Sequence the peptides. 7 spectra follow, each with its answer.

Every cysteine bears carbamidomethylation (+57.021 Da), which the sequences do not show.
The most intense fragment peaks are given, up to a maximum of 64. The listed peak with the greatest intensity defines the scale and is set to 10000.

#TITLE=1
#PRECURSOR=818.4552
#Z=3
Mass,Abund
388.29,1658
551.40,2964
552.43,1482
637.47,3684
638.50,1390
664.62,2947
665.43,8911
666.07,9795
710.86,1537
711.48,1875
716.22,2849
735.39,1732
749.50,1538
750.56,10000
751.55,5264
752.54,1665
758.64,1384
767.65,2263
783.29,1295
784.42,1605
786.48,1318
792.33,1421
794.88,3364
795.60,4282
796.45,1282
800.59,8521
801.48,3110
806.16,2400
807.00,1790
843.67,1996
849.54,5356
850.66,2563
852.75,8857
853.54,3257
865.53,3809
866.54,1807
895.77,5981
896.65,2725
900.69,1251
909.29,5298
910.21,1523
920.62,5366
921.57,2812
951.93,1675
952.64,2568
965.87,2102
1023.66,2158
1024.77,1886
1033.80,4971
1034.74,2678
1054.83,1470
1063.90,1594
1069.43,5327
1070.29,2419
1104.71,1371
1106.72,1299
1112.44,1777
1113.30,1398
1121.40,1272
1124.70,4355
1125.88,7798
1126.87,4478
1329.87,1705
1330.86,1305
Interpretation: LVDPVLLDSATPQALANALYALGK - very strong
Precursor mass error: -5.7 ppm; Matched intensity: 63%
Peak assignments: y4 (388.29), y5 (551.40), b6 (637.47), b6 13C (638.50), y6 (664.62), y13^2 (665.43), b14^2 (710.86), y14^2 (716.22), y7 (735.39), b7 (750.56), b15-H2O^2 (758.64), b15^2 (767.65), y16^2 (794.88), y17-H2O^2 (843.67), y8 (849.54), y8 13C (850.66), y17^2 (852.75), b8 (865.53), b8 13C (866.54), b18^2 (895.77), y18^2 (909.29), y9 (920.62), y9 13C (921.57), b9 (952.64), y19^2 (965.87), b10 (1023.66), b20^2 or y10 (1033.80), y21-H2O^2 (1054.83), y21^2 (1063.90), b21^2 (1069.43), y11 (1104.71), b11-H2O (1106.72), y22^2 (1121.40), b11 (1124.70), b22^2 (1125.88), y13 (1329.87), y13 13C (1330.86)

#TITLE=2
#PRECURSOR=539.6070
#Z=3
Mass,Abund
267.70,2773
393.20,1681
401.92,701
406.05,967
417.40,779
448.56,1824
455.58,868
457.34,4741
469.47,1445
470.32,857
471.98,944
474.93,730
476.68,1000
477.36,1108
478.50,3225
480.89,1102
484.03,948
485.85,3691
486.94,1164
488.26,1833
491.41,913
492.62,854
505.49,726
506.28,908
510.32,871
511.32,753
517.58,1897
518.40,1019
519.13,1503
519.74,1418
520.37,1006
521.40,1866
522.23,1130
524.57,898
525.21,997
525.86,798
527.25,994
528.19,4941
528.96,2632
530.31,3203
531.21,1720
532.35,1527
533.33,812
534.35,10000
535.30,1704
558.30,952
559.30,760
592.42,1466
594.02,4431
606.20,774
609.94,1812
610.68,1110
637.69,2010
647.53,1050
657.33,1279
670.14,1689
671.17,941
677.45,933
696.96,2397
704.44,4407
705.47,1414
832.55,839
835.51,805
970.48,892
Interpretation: EHYVQQQGLPVYR - very strong
Precursor mass error: -7.1 ppm; Matched intensity: 35%
Peak assignments: b6^2 (393.20), b7^2 (457.34), y8^2 (480.89), b8^2 (485.85), y4 (534.35), y4 13C (535.30), y10^2 (594.02), y5 (647.53), b5 (657.33), y6 (704.44), y6 13C (705.47), y7 (832.55), b8 (970.48)

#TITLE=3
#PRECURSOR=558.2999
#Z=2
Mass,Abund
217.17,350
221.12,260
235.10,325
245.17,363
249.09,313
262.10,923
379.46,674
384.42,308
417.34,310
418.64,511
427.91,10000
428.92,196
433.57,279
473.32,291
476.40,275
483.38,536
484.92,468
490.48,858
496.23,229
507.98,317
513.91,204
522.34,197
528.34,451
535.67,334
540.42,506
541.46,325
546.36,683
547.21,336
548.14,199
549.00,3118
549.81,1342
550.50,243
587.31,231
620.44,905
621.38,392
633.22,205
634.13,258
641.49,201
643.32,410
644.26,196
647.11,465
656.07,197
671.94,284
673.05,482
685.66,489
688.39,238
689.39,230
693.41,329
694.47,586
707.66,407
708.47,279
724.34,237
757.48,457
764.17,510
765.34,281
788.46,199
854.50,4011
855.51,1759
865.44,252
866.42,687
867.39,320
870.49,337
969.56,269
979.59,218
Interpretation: FNPHFAAALK - very strong
Precursor mass error: -6.4 ppm; Matched intensity: 55%
Peak assignments: b2-NH3 (245.17), b2 (262.10), y8^2 (427.91), y5 (473.32), b4 (496.23), prec-H2O^2 (549.00), y6 (620.44), y6 13C (621.38), b5 (643.32), b5 13C (644.26), y7 (757.48), y8 (854.50), y8 13C (855.51), b9 (969.56)

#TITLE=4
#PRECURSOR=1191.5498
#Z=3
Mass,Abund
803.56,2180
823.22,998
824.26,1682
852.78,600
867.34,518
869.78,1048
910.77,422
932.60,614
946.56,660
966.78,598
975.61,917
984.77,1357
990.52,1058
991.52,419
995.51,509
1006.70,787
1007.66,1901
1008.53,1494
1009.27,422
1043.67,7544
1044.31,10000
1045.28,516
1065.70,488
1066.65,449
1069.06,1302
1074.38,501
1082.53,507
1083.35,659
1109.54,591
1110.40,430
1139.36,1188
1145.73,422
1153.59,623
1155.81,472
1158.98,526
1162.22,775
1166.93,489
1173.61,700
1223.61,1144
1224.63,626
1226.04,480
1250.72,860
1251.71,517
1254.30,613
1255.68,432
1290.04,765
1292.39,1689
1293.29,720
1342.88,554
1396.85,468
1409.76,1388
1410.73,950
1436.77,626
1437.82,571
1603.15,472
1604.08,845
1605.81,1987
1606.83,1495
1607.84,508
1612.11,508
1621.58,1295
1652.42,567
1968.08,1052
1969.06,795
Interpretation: IRPSSAYNTPYWTTNSGAPVWNNNNSM(ox)TVGTR - strong
Precursor mass error: -7.4 ppm; Matched intensity: 38%
Peak assignments: y14^2 (803.56), b18-H2O^2 (975.61), b18^2 (984.77), b9 (990.52), b9 13C (991.52), y9 (995.51), y20^2 (1069.06), b20^2 (1082.53), y10 (1109.54), y10 13C (1110.40), y21^2 (1162.22), y11 (1223.61), y11 13C (1224.63), b11 (1250.72), b11 13C (1251.71), y23^2 (1292.39), y24^2 (1342.88), y12 (1409.76), y12 13C (1410.73), b12 (1436.77), b12 13C (1437.82), y29^2 (1604.08), y14 (1605.81), y14 13C (1606.83), y30^2 (1652.42), b18 (1968.08), b18 13C (1969.06)

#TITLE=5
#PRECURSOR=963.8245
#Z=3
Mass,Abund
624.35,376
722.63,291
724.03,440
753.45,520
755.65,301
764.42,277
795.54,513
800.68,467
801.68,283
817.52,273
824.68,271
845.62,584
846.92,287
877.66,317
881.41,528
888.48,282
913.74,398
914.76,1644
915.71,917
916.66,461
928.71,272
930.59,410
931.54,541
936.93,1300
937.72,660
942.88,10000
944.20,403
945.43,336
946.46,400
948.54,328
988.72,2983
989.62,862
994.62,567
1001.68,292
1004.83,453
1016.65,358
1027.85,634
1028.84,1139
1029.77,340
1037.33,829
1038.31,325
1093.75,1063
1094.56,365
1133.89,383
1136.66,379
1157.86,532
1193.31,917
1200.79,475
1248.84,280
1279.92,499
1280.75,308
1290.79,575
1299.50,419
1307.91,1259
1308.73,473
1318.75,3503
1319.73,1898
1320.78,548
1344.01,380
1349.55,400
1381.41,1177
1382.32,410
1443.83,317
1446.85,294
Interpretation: KM(ox)TQAQLAQAINEKPQVIQEYEQGK - very strong
Precursor mass error: -6.4 ppm; Matched intensity: 34%
Peak assignments: y5 (624.35), b13^2 (722.63), y6 (753.45), b7 (817.52), y14^2 (845.62), y7 (881.41), b8 (888.48), y8 (994.62), y17^2 (1001.68), b9 (1016.65), y18^2 (1037.33), y19^2 or y9 (1093.75), y20^2 (1157.86), y21^2 (1193.31), b11 (1200.79), b22^2 (1279.92), y23^2 (1307.91), y11 (1318.75), y11 13C (1319.73), y24^2 (1381.41), b13 (1443.83), y12 (1446.85)

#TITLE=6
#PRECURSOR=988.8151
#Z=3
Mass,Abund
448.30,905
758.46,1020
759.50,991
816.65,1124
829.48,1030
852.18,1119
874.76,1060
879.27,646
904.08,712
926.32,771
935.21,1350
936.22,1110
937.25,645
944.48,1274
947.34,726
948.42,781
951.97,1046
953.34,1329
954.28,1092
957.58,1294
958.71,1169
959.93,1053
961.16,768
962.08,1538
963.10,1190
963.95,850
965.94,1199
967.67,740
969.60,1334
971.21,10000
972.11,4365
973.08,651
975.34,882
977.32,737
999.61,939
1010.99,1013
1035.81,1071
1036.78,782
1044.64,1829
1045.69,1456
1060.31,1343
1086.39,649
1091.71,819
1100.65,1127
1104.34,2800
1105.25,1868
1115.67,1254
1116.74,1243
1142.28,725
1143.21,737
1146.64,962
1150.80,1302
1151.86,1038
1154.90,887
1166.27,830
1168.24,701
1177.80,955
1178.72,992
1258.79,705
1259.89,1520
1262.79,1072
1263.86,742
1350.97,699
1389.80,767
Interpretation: AGLSLDDIDVFEINEAFASQAFYSITK - strong
Precursor mass error: -6.9 ppm; Matched intensity: 23%
Peak assignments: y4 (448.30), y6 (758.46), b15^2 (816.65), y7 (829.48), b16^2 (852.18), y8 (957.58), b10 (999.61), y9 (1044.64), y9 13C (1045.69), b21^2 (1104.34), y10 (1115.67), b11 (1146.64), b22^2 (1177.80), y11 (1262.79), y11 13C (1263.86)

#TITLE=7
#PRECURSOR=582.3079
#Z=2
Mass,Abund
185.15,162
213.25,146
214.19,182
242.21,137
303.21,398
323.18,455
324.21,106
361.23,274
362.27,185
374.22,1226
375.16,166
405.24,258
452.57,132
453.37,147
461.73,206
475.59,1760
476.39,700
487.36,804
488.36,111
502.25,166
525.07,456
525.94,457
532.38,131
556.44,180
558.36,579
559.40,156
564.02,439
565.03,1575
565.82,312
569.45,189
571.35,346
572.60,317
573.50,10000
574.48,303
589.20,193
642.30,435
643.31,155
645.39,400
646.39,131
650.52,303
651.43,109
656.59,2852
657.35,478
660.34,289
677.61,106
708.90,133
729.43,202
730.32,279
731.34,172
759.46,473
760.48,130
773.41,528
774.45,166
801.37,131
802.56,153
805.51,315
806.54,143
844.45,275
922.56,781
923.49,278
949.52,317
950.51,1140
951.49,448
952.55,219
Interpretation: QLYNSALAQR - very strong
Precursor mass error: -7.1 ppm; Matched intensity: 51%
Peak assignments: y2 (303.21), y6^2 (323.18), y3 (374.22), y3 13C (375.16), b3 (405.24), y8^2 (461.73), y4 (487.36), y4 13C (488.36), y5 (558.36), y5 13C (559.40), prec-H2O^2 (573.50), y6 (645.39), y6 13C (646.39), b6-NH3 (660.34), y7 (759.46), y7 13C (760.48), b7-NH3 (773.41), b7-NH3 13C (774.45), b8-NH3 (844.45), y8 (922.56), y8 13C (923.49)

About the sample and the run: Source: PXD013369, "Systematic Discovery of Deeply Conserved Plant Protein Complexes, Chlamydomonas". The sample analysed here came from Chlamydomonas reinhardtii. Proteins were digested with trypsin. Fragment tolerance: 0.5 m/z.